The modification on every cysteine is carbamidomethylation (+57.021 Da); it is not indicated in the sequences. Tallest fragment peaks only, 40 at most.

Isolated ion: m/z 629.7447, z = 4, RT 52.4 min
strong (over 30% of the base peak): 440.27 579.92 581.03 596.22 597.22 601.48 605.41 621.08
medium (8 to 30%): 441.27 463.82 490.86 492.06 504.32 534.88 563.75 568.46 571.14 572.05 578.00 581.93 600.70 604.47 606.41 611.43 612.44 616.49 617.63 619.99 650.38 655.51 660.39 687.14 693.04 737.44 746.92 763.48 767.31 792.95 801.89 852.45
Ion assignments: [(440.27, "y4"), (441.27, "y4 13C"), (568.46, "y5"), (578.00, "y13²⁺"), (596.22, "b11²⁺"), (604.47, "b13-H3PO4²⁺"), (605.41, "precursor-H3PO4⁴⁺"), (746.92, "b18-H3PO4²⁺"), (767.31, "b17²⁺"), (852.45, "b21-H3PO4²⁺")]
Rank 1: [Acetyl]-ADGDS[Phospho]GS[Phospho]ERGGGGGGGGGPGGFQPAPR, 0.90
Formula: C94H144N34O44P2
Precursor error: -2.1 ppm
Share of listed intensity explained: 29%
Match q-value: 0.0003

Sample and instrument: The material is from Mus musculus. Conditions of this sample: material: hippocampus; time: 9 months of age; extract: TiO2-enriched phosphopeptides. The proteins had been digested by trypsin. Peptides were fragmented with CID and the spectra were recorded on LTQ Orbitrap Elite. Fragment masses are of low resolution, good to about 0.5 m/z.